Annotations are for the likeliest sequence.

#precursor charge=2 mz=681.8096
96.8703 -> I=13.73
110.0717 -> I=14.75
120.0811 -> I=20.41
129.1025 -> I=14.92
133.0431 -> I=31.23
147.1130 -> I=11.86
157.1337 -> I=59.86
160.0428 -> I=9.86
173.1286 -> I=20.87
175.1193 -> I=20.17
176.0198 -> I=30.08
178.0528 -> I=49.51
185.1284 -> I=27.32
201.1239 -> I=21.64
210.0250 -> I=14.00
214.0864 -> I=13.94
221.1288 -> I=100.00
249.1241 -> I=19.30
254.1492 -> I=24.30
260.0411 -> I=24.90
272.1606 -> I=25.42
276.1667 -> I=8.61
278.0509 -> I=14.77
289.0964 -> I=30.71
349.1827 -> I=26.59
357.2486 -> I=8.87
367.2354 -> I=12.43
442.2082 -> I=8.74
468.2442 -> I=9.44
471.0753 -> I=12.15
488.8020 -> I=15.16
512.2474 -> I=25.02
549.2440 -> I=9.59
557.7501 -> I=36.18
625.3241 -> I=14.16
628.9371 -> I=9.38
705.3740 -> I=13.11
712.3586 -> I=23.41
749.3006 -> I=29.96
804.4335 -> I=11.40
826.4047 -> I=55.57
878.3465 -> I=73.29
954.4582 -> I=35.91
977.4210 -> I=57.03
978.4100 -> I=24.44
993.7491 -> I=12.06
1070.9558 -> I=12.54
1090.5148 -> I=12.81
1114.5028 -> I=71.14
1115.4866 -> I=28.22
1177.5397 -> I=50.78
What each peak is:
120.0811 → imm. F
133.0431 → imm. C(cam)
175.1193 → y1
221.1288 → a2
249.1241 → b2
349.1827 → y3
512.2474 → y4
549.2440 → y9-NH3²⁺
557.7501 → y9²⁺
625.3241 → y5
712.3586 → y6
826.4047 → y7
954.4582 → y8
1114.5028 → y9
Top hit: TFC(cam)QNSLYSSR
Chance of being right: 99%
PTMs: carbamidomethylation on C3; Share of listed intensity explained: 37%; Backbone bonds with an ion: 8 of 10; Protein: U1 small nuclear ribonucleoprotein component PRP42 (PRP42, Q03776); Position in protein: 396-406

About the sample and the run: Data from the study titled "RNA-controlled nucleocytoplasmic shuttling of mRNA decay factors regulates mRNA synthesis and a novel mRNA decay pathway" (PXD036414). This sample is of Saccharomyces cerevisiae origin. Experimental condition: treatment: anti-FLAG pull-down (bait Xrn1-FLAG); extract: SDS-PAGE in-gel tryptic digest. Protease: trypsin. Tandem mass spectra were obtained on Q Exactive by means of HCD fragmentation.